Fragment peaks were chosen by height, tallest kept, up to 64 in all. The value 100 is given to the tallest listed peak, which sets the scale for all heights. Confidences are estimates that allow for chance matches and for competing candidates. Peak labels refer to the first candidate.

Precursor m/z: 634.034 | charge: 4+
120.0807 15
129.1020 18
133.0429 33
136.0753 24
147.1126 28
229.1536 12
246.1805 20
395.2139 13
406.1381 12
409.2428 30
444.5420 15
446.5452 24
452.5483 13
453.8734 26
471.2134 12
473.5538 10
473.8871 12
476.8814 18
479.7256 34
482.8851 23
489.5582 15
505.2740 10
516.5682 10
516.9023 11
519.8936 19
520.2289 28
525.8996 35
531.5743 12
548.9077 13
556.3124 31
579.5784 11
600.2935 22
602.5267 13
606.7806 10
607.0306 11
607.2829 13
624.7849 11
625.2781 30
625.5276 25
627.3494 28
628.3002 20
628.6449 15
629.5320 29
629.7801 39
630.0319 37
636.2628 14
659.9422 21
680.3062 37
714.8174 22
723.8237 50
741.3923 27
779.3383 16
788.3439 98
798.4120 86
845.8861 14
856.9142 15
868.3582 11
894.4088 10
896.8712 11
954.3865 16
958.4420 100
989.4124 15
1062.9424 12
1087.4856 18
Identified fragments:
mz,ion
147.1126,y1 +K
246.1805,y2 +V
409.2428,y3 +Y
556.3124,y4 +F
627.3494,y5 +A
741.3923,y6 +N
798.4120,y7 +G
958.4420,y8 +C(cam)
479.7256,y8++
1087.4856,y9 +E
395.2139,b3 +RTH
600.2935,b10++
680.3062,b11++ +C(cam)
453.8734,b11+++
723.8237,b12++ +S
482.8851,b12+++
788.3439,b13++ +E
525.8996,b13+++
868.3582,b14++ +C(cam)
896.8712,b15++ +G
636.2628,b16+++ +N
989.4124,b17++ +A
659.9422,b17+++
1062.9424,b18++ +F
129.1020,y1-H2O
229.1536,y2-NH3
471.2134,y8-NH3++
714.8174,b12-H2O++
779.3383,b13-H2O++
629.5320,parent-H2O++++
629.7801,parent-NH3++++
120.0807,F immonium
133.0429,C(cam) immonium
136.0753,Y immonium
630.0319,parent-NH3++++ isotope
Peptide candidates: {"RTHTGEKPYEC(cam)SEC(cam)GNAFYVK": "99%"}
Modified residues: carbamidomethylation on C11 and carbamidomethylation on C14
Theoretical neutral mass: 2532.1162 Da
Measured neutral mass: 2532.107 Da

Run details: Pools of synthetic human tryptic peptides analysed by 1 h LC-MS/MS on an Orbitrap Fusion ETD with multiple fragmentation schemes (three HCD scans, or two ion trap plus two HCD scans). Sample details: run type: standard. Precursor fragmentation: HCD. No biological sample was used; the peptides were synthesised.